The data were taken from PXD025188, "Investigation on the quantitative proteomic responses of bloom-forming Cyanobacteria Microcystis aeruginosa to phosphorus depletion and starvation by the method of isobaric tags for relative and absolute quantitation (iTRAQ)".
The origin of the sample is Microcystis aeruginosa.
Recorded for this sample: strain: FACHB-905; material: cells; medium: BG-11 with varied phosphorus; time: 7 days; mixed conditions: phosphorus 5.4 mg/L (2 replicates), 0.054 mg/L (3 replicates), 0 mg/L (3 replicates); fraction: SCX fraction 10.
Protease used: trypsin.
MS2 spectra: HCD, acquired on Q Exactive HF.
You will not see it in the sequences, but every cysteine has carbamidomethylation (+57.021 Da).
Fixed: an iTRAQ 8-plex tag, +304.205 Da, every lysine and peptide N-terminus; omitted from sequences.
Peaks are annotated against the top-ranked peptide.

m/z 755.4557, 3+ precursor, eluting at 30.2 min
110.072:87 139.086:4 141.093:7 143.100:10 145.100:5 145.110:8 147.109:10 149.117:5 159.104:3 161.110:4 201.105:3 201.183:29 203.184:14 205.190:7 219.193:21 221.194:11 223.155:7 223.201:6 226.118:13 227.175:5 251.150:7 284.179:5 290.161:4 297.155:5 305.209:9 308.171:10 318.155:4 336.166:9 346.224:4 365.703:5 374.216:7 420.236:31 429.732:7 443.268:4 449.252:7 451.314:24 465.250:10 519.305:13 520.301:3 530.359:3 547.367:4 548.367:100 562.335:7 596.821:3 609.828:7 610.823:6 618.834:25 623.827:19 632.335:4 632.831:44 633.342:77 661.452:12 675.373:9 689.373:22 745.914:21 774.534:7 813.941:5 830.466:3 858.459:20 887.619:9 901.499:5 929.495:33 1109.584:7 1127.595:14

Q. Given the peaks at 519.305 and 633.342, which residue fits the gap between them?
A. A gap of 114.037 fits asparagine (N), residue mass 114.043.

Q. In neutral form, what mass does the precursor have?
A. Neutral mass = 3 × (m/z − 1.00728) = 2263.345 Da.

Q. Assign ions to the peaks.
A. 451.314 is y1 +K, 548.367 is y2 +P, 661.452 is y3 +I, 774.534 is y4 +I, 887.619 is y5 +L, 420.236 is b1 +D, 519.305 is b2 +V, 633.342 is b3 +N, 858.459 is b5 +PQ, 929.495 is b6 +A, 1127.595 is b8 +PT, 632.831 is b9^2+ +H, 689.373 is b10^2+ +I, 745.914 is b11^2+ +L, 530.359 is y2-18, 1109.584 is b8-18, 623.827 is b9-18^2+, 830.466 is a5, 901.499 is a6, 223.155 is internal HI-28, 226.118 is internal PQ, 227.175 is internal IL, 251.150 is internal HI, 297.155 is internal PQA, 318.155 is internal PTH-18, 336.166 is internal PTH, 449.252 is internal PTHI, 562.335 is internal PTHIL, 110.072 is immonium H, 305.209 is tag ion

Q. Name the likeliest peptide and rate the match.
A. DVNPQAPTHILIIPK
Chance of being right: 0.99

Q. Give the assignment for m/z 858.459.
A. Ion: b5. m/z: 858.459. Corresponds to the first 5 residues (DVNPQ), charge 1+.

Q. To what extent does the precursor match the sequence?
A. The theoretical m/z is 755.4577, which gives an error of -2.7 ppm.